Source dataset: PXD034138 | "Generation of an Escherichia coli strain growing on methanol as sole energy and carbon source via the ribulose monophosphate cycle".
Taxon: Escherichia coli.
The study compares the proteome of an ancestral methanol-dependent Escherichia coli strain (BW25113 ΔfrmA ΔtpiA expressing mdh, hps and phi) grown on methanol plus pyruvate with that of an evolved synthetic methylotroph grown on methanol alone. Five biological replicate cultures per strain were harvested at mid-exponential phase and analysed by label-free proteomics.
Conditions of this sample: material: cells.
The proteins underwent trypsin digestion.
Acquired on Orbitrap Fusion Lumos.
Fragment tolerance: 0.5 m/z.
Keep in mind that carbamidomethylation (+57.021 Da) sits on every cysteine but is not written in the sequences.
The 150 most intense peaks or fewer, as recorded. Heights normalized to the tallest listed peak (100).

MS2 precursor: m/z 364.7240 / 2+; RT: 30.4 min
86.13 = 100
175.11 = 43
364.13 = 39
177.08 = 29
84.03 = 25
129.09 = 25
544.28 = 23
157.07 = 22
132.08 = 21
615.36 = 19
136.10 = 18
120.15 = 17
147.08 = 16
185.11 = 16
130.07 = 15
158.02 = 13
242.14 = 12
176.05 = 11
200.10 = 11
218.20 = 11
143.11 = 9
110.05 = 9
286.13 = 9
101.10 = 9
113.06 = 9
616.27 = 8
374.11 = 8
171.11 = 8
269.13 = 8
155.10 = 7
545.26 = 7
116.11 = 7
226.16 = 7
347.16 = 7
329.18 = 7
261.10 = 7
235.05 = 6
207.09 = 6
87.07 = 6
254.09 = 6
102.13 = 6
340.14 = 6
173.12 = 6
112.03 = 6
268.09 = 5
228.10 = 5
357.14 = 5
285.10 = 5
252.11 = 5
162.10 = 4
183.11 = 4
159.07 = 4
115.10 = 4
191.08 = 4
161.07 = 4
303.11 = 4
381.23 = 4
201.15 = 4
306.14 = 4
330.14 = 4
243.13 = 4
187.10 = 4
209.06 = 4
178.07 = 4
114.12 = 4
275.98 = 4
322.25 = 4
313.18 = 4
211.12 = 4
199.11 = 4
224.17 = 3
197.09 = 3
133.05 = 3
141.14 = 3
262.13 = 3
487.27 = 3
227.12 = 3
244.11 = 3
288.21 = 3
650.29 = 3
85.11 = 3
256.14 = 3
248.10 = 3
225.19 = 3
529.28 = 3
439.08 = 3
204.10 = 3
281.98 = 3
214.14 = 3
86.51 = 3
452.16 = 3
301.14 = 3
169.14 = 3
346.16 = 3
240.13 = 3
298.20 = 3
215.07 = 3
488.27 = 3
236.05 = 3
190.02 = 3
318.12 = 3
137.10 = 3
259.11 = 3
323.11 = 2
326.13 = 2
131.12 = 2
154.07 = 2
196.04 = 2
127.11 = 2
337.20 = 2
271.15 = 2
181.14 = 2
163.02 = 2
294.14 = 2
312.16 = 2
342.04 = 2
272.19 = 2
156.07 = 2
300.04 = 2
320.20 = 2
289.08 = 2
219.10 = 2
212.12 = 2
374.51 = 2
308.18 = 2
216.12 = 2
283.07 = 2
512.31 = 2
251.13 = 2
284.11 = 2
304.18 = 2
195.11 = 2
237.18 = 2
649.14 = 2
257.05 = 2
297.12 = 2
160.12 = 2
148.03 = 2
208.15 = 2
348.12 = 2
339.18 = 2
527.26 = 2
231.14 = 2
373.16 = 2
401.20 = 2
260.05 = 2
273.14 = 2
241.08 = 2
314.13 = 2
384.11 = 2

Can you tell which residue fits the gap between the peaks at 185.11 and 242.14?
The observed gap, 57.03, agrees with the residue mass of glycine (G), 57.02.

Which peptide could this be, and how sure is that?
LAGLAQR (prob. 0.99)

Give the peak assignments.
175.11 [y1], 544.28 [y5], 157.07 [y1-H2O or a2], 615.36 [y6], 185.11 [b2], 242.14 [b3], 286.13 [y2-NH3], 616.27 [y6 isotope], 545.26 [y5 isotope], 224.17 [b3-H2O], 487.27 [y4], 214.14 [a3], 337.20 [b4-H2O]

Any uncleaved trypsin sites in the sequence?
Missed cleavages: none.

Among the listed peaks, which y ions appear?
y1, y4, y5 and y6.

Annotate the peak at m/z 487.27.
m/z 487.27 = y4; the last 4 residues (LAQR), charge 1+.